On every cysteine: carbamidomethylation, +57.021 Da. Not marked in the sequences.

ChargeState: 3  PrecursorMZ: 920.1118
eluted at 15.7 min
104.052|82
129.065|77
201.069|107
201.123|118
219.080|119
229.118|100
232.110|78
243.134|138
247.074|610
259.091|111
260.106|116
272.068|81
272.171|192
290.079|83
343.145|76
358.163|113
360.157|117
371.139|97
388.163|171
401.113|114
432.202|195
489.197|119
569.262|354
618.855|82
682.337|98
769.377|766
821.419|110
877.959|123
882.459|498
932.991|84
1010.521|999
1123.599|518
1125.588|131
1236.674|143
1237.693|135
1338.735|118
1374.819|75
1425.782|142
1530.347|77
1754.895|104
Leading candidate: MDLEECVQITDSTLIQLSIHCPR (firm, 99%)
PTMs: only the fixed ones | Chemical formula: C115H192N32O40S3 | Theoretical neutral mass: 2757.3136 Da | Intensity explained: 79% | Backbone bonds with an ion: 12 of 22 | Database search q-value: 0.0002
Assignments:
104.052|82 <immonium M>
129.065|77 <unassigned>
201.069|107 <unassigned>
201.123|118 <internal LS>
219.080|119 <a2>
229.118|100 <internal DL>
232.110|78 <internal CV-CO>
243.134|138 <internal LE>
247.074|610 <b2>
259.091|111 <internal EE>
260.106|116 <internal CV>
272.068|81 <internal EC-H2O>
272.171|192 <y2>
290.079|83 <internal EC>
343.145|76 <unassigned>
358.163|113 <unassigned>
360.157|117 <b3>
371.139|97 <unassigned>
388.163|171 <internal CVQ>
401.113|114 <unassigned>
432.202|195 <y3>
489.197|119 <b4>
569.262|354 <y4>
618.855|82 <y10++>
682.337|98 <y5>
769.377|766 <y6>
821.419|110 <unassigned>
877.959|123 <unassigned>
882.459|498 <y7>
932.991|84 <y16-NH3++>
1010.521|999 <y8>
1123.599|518 <y9>
1125.588|131 <unassigned>
1236.674|143 <y10>
1237.693|135 <unassigned>
1338.735|118 <unassigned>
1374.819|75 <unassigned>
1425.782|142 <unassigned>
1530.347|77 <unassigned>
1754.895|104 <unassigned>

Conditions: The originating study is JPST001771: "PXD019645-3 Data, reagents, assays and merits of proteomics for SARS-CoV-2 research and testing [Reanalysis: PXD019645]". Conditions of this sample: material: cells. The protein sample was treated with trypsin for digestion. Instrument | Orbitrap Fusion Lumos.